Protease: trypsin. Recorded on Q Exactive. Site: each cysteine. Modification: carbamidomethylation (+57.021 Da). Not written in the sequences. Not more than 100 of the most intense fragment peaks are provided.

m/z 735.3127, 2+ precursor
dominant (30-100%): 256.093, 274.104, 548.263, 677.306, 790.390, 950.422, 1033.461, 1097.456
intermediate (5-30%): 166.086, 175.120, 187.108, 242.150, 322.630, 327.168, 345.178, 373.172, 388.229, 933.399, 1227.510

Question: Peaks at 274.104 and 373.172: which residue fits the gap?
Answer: Delta = 99.068; match: valine (V) (residue mass 99.068).

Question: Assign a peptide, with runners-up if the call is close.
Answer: GTDVM[+15.9949]CIECNVR, secure, 99%

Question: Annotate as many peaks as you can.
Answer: 175.120: y1 | 256.093: b3-H2O | 274.104: b3 | 345.178: a4 | 373.172: b4 | 388.229: y3 | 548.263: y4 | 677.306: y5 | 790.390: y6 | 933.399: y7-NH3 | 950.422: y7 | 1033.461: y8-CH4SO | 1097.456: y8

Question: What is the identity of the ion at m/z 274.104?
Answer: The signal at m/z 274.104 is annotated b3: the first 3 residues (GTD), charge 1+.

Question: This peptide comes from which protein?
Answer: Carbamoyl phosphate synthase arginine-specific large chain (PHATRDRAFT_24195, B7GEG8, Phaeodactylum tricornutum), residues 1201 to 1212 (shared; other genes: 1).

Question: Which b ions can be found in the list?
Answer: b3 and b4.

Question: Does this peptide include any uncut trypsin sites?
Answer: None present.